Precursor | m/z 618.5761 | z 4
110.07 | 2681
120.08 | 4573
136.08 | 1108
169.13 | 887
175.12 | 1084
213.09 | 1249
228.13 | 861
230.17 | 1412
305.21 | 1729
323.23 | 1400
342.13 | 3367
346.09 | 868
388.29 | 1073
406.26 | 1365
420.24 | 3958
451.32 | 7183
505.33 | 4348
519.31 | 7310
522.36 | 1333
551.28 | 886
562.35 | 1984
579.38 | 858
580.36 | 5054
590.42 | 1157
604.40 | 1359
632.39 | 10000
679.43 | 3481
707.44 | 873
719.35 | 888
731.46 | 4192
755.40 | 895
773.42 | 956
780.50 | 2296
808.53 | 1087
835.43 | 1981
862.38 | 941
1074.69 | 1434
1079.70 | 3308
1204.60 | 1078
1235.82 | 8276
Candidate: [+304.2071]-DVIVQDDDVDC[+57.0215]TLVEK[+304.2071] (firm)
Modifications: a TMTpro tag on the N-terminus, carbamidomethylation on C11 and a TMTpro tag on K16
Chemical formula: C93[13C]14H177N21[15N]4O38S
Precursor mass error: -0.2 ppm
Intensity explained: 49%
Backbone bonds with an ion: 8 of 15
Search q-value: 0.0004
Protein: Protein kinase C gamma type (Prkcg, P63319)
Stretches of unproven order: Q5-D8, V9-L13
Fragment assignments: 228.13 = internal-VQ | 305.21 = tag ion | 346.09 = internal-DDD | 420.24 = b1 | 451.32 = y1 | 519.31 = b2 | 562.35 = y2-H2O | 580.36 = y2 | 604.40 = a3 | 632.39 = b3 | 679.43 = y3 | 731.46 = b4 | 1204.60 = b8

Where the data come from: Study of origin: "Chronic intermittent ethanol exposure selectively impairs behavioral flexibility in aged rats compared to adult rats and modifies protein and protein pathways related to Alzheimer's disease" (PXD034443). Sample organism: Rattus norvegicus. Experimental condition: material: hippocampus; time: young adult (8 weeks old at start); tmt mix: ethanol gavage and water gavage rats; fraction: 9. Enzymatic digestion was performed using trypsin. MS used: Q Exactive HF.